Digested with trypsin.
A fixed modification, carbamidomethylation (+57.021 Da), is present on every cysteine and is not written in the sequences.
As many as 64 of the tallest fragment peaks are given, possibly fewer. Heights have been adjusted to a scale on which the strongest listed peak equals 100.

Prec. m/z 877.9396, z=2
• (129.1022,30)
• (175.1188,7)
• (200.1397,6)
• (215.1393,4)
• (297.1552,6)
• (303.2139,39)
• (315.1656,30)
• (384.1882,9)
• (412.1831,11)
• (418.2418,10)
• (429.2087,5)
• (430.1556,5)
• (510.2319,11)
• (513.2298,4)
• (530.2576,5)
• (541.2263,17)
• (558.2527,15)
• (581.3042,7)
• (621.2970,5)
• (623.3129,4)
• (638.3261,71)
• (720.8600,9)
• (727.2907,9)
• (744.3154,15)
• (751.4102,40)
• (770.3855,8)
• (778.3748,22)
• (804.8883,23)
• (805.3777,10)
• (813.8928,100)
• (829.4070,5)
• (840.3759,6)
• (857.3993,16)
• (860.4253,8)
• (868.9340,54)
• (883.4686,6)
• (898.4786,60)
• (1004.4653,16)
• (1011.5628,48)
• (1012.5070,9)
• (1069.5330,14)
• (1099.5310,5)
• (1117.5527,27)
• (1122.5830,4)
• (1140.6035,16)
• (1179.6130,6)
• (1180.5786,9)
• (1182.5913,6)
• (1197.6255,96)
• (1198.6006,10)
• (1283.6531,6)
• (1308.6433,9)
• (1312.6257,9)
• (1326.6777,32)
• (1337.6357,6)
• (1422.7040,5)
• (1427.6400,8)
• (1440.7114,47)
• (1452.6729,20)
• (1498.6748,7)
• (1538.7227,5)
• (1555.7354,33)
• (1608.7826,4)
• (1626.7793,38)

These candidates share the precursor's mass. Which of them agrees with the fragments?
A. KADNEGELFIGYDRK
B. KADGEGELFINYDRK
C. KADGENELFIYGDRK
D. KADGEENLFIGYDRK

Answer: A

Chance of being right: 0.99
Interpreted peaks: 303.21 y2 | 418.24 y3 | 581.30 y4 | 638.33 y5 | 751.41 y6 | 898.48 y7 | 1011.56 y8 | 1140.60 y9 | 1197.63 y10 | 1326.68 y11 | 1440.71 y12 | 720.86 y12(2+) | 1555.74 y13 | 778.37 y13(2+) | 1626.78 y14 | 813.89 y14(2+) | 200.14 b2 | 315.17 b3 | 429.21 b4 | 558.25 b5 | 744.32 b7 | 857.40 b8 | 1004.47 b9 | 1117.55 b10 | 1337.64 b12 | 1452.67 b13 | 804.89 b14(2+) | 129.10 y1-H2O | 621.30 y5-NH3 | 1179.61 y10-H2O | 1422.70 y12-H2O | 1538.72 y13-NH3 | 805.38 y14-NH3(2+) | 297.16 b3-H2O | 412.18 b4-NH3 | 541.23 b5-NH3 | 727.29 b7-NH3 | 840.38 b8-NH3 | 530.26 a5 | 829.41 a8 | 868.93 parent-H2O(2+) | 430.16 internal ADNE